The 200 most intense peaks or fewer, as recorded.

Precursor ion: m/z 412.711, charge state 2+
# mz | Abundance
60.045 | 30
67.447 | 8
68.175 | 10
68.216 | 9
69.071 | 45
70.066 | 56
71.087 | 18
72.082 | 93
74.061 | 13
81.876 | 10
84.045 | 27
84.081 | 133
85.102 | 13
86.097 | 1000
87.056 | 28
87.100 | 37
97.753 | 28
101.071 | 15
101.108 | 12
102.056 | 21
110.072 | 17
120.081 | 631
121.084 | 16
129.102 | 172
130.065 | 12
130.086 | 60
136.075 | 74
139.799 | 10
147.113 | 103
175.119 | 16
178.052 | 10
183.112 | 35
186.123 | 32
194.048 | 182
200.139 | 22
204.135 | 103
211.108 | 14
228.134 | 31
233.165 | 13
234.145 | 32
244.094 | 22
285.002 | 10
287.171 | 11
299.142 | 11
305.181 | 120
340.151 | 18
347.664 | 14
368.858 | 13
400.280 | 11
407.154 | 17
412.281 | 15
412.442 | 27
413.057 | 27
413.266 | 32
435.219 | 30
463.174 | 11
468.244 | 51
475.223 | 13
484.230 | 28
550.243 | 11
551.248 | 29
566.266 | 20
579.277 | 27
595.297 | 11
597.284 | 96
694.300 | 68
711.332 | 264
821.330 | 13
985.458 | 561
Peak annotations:
ion	m/z
y1 +K	147.11
y2 +G	204.14
y3 +T	305.18
y4 +Y	468.24
y5 +E	597.28
y5(2+)	299.14
y6 +N	711.33
b2 +IN	228.13
y1-H2O	129.10
y1-NH3	130.09
y2-H2O	186.12
y3-H2O	287.17
y5-H2O	579.28
y6-NH3	694.30
b2-NH3	211.11
b3-NH3	340.15
a2	200.14
internal-NE	244.09
internal-NEY	407.15
imm T	74.06
imm E-H2O	84.05
imm K-NH3	84.08
imm L/I	86.10
imm N	87.06
imm K	101.11
imm E	102.06
imm Y	136.08
imm L/I M+1	87.10
Likeliest peptide: INEYTGK
Match confidence: high, 99%
Runners-up: none in contention
Mods: none
Chemical formula: C36H57N9O13
Backbone bonds with an ion: 6 of 6
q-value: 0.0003
Neutral mass: 823.407 Da

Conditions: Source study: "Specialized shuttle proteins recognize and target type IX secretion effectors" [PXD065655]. Species of origin: Flavobacterium johnsoniae. Sample details: strain: CJ1827 (streptomycin-resistant derivative of ATCC 17061); material: cell lysate; medium: Casitone Yeast Extract (CYE); extract: anti-GFP co-immunoprecipitation after DSSO cross-linking. enzyme=trypsin. Spectra were acquired on Q Exactive Plus. Charge deconvolution was applied to those fragments whose charge was readable.